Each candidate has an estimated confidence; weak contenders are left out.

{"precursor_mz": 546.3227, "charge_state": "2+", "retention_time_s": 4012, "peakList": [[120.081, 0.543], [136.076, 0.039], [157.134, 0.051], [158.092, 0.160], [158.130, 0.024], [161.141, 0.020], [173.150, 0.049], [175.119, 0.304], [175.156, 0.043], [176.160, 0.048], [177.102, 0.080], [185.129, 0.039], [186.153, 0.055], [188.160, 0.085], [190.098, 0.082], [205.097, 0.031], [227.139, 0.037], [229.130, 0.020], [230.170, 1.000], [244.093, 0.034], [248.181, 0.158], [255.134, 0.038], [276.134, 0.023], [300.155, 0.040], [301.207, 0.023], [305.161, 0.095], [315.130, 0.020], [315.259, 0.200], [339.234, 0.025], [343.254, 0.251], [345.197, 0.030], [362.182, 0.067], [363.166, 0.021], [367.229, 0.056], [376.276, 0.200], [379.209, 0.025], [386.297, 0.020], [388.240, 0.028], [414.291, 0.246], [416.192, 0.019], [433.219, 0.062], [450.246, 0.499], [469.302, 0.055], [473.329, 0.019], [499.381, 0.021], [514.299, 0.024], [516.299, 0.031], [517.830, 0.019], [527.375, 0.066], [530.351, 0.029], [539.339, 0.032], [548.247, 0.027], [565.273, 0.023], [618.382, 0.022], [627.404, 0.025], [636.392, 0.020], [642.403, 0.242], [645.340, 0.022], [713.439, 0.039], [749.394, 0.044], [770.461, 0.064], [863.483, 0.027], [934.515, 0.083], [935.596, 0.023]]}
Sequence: [+229.1629]-IAIDAGFR (prob. 99%)
Formula: C47[13C]4H83N12[15N]O13
Mass error: -2.7 ppm
Bond coverage: 7 of 7
Precursor neutral mass: 1090.631 Da
What each peak is: y1 175.119; y3 379.209; y4 450.246; y5 565.273; y7 749.394; b1 343.254; b2 414.291; b3 527.375; b4 642.403; b5 713.439; b6 770.461; y1-NH3 158.092; y2-NH3 305.161; y3-NH3 362.182; y4-NH3 433.219; y5-NH3 548.247; a1 315.259; a2 386.297; a3 499.381; int. AI-CO 157.134; int. GF-CO 177.102; int. AI 185.129; int. GF 205.097; int. DAG 244.093; int. AGF 276.134; int. AID 300.155; immonium F 120.081; tag ion 230.170

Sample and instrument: Origin (species): Mus musculus. Liver lysed in urea/CHAPS buffer, desalted, TMT-10-plex labelled; nano-UPLC (C18, 150 min gradient) on Q Exactive HF; search against mouse UniProt in ProteomeDiscoverer 2.2. Sample details: material: liver. Protein cleavage by trypsin. Source instrument: Q Exactive HF.